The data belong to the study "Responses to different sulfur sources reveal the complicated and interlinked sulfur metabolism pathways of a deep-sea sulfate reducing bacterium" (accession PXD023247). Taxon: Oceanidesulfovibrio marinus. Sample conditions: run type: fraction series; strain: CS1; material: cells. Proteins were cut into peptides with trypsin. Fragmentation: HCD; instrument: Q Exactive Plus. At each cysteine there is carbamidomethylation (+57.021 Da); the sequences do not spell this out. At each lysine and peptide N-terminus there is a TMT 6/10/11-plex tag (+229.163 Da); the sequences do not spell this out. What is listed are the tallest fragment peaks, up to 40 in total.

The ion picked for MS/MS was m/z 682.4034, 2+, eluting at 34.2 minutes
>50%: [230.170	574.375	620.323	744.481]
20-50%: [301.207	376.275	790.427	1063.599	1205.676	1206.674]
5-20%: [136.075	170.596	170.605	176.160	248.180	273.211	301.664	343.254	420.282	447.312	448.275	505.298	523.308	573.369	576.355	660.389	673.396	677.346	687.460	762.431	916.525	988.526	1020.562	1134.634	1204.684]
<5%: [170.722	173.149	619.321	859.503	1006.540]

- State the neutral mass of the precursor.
  The neutral mass is 1362.792 Da, from (m/z − 1.00728) × 2.

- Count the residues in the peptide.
  It contains 9 residues.

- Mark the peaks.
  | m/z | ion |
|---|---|
| 376.275 | y1 +K |
| 574.375 | y3 +PT |
| 687.460 | y4 +L |
| 744.481 | y5 +G |
| 859.503 | y6 +D |
| 916.525 | y7 +G |
| 1063.599 | y8 +F |
| 301.207 | b1 +A |
| 448.275 | b2 +F |
| 505.298 | b3 +G |
| 620.323 | b4 +D |
| 677.346 | b5 +G |
| 790.427 | b6 +L |
| 988.526 | b8 +PT |
| 273.211 | a1 |
| 420.282 | a2 |
| 762.431 | a6 |
| 673.396 | parent-H2O++ |
| 230.170 | intact tag |

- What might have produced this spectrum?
  AFGDGLPTK
Est. probability: 99%

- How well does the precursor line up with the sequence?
  Calculated m/z: 682.4029; error: +0.7 ppm.

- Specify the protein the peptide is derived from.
  4Fe-4S ferredoxin (DQK91_18085, A0A6P1ZBW3), residues 15 to 23.

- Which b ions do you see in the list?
  b1, b2, b3, b4, b5, b6 and b8.